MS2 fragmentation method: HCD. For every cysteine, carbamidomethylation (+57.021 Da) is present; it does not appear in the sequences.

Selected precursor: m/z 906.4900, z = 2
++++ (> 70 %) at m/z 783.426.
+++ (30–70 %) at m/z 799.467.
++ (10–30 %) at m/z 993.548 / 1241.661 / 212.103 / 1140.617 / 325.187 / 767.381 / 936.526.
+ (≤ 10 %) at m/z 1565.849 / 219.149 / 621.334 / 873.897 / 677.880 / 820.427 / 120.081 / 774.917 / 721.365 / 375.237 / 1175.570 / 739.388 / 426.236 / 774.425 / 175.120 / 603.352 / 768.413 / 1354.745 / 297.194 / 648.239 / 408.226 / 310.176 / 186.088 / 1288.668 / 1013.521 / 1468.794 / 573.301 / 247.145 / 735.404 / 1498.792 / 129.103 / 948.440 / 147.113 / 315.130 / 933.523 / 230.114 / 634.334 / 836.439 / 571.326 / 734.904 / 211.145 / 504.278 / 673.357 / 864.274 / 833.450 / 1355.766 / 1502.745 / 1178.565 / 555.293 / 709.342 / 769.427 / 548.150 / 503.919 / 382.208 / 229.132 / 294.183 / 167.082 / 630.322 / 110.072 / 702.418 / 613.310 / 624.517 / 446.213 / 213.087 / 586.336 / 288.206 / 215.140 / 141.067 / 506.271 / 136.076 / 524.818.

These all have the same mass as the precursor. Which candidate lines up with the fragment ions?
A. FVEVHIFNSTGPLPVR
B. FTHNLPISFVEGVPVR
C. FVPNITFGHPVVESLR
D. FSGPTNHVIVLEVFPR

C. The counts of b and y ions that match are 5 for A, 3 for B, 21 for C and 1 for D.

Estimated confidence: 99%
Annotation:
mz,ion
110.072,imm. H
120.081,imm. F
175.120,y1
212.103,int. PN
215.140,int. IT
219.149,a2
229.132,b2-H2O
247.145,b2
288.206,y2
325.187,int. PNI
375.237,y3
426.236,int. PNIT
504.278,y4
571.326,b5
573.301,int. PNITF
603.352,y5
621.334,y11++
630.322,int. PNITFG
677.880,y12++
702.418,y6
734.904,y13++
735.404,y13++ 13C
774.425,y14-H2O++
774.917,y14-NH3++
783.426,y14++
799.467,y7
936.526,y8
993.548,y9
1013.521,b9
1140.617,y10
1241.661,y11
1354.745,y12
1468.794,y13
1565.849,y14